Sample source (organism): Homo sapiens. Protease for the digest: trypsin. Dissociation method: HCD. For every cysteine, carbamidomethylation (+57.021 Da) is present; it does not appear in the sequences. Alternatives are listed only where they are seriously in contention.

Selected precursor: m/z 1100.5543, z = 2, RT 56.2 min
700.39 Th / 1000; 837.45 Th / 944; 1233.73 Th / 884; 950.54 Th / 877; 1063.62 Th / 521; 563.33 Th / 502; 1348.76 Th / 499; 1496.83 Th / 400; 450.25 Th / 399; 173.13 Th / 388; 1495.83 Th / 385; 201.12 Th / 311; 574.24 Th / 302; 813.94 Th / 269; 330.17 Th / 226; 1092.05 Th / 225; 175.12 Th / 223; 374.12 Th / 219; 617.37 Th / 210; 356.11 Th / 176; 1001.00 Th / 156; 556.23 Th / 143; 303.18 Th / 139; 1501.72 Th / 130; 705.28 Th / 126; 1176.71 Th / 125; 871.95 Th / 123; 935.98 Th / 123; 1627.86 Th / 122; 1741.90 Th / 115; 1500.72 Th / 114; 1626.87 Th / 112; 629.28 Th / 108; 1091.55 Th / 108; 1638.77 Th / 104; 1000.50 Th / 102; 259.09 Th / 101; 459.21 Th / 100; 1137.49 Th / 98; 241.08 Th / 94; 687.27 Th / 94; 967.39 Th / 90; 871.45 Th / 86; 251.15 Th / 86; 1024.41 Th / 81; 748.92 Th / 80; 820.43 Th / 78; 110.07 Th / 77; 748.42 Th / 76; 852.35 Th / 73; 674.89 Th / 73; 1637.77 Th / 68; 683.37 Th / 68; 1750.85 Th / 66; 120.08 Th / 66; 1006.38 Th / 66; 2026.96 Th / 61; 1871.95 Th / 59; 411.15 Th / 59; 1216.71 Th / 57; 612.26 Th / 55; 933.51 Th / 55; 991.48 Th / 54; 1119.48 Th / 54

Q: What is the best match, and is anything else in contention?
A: SLEEDMFDGLILHHLFQR
Match probability: 99%

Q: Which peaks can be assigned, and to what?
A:
* 110.07 = Imm-H
* 120.08 = Imm-F
* 173.13 = a2+
* 175.12 = y1+
* 201.12 = b2+
* 241.08 = int. EE-H2O
* 251.15 = int. LH
* 259.09 = int. EE
* 303.18 = y2+
* 330.17 = b3+
* 356.11 = int. EED-H2O
* 374.12 = int. EED
* 450.25 = y3+
* 459.21 = b4+
* 556.23 = b5-H2O+
* 563.33 = y4+
* 574.24 = b5+
* 617.37 = y10++
* 674.89 = y11++
* 683.37 = y5-NH3+
* 687.27 = b6-H2O+
* 700.39 = y5+
* 705.28 = b6+
* 748.42 = y12++
* 748.92 = y12++ M+1
* 813.94 = y13++
* 820.43 = y6-NH3+
* 837.45 = y6+
* 852.35 = b7+
* 871.45 = y14++
* 871.95 = y14++ M+1
* 933.51 = y7-NH3+
* 935.98 = y15++
* 950.54 = y7+
* 967.39 = b8+
* 991.48 = y16-H2O++
* 1000.50 = y16++
* 1001.00 = y16++ M+1
* 1006.38 = b9-H2O+
* 1024.41 = b9+
* 1063.62 = y8+
* 1091.55 = prec-H2O++
* 1092.05 = prec-NH3++
* 1119.48 = b10-H2O+
* 1137.49 = b10+
* 1176.71 = y9+
* 1216.71 = y10-NH3+
* 1233.73 = y10+
* 1348.76 = y11+
* 1495.83 = y12+
* 1496.83 = y12+ M+1
* 1500.72 = b13+
* 1501.72 = b13+ M+1
* 1626.87 = y13+
* 1627.86 = y13+ M+1
* 1637.77 = b14+
* 1638.77 = b14+ M+1
* 1741.90 = y14+
* 1750.85 = b15+

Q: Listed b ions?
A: b2, b3, b4, b5, b6, b7, b8, b9, b10, b13, b14 and b15.